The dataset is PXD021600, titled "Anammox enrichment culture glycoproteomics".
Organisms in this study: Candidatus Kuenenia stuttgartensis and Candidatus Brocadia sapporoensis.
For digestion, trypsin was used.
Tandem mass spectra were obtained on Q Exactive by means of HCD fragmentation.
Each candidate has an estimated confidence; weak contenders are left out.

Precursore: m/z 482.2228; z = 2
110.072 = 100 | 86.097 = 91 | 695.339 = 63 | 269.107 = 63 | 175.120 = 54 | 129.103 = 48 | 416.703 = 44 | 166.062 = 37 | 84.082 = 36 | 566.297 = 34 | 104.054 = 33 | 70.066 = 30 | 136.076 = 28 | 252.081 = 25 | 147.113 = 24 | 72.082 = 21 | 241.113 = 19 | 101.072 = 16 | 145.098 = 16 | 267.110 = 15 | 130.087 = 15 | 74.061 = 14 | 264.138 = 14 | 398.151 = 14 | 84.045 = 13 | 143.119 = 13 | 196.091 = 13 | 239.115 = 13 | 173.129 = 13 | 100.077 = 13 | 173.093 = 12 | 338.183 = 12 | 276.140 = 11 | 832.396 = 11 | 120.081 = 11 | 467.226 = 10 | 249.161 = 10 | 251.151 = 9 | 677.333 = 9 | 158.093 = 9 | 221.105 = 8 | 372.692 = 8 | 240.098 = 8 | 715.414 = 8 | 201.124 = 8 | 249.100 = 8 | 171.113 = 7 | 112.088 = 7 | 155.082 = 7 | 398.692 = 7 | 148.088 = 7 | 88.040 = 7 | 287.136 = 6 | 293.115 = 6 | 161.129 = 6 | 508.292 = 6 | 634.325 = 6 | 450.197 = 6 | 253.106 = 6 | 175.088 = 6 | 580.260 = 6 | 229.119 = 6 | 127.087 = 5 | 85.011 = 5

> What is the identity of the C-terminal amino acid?
It is arginine (R).

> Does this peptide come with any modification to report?
No modifications to list.

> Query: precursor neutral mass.
962.431 Da. Working: subtract the proton mass 1.00728 from the m/z, then multiply by 2.

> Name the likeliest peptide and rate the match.
MHEVYER (confidence 99%)

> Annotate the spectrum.
175.12 y1 +R
467.23 y3 +YE
566.30 y4 +V
695.34 y5 +E
832.40 y6 +H
416.70 y6^2
269.11 b2 +MH
398.15 b3 +E
158.09 y1-NH3
287.14 y2-NH3
450.20 y3-NH3
677.33 y5-H2O
241.11 a2
201.12 internal EV-CO
229.12 internal EV
239.12 internal HE-CO
249.10 internal HE-H2O
267.11 internal HE
293.12 internal YE
72.08 V immonium
84.05 E-H2O immonium
104.05 M immonium
110.07 H immonium
112.09 R-NH3 immonium
136.08 Y immonium

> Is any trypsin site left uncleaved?
It has none.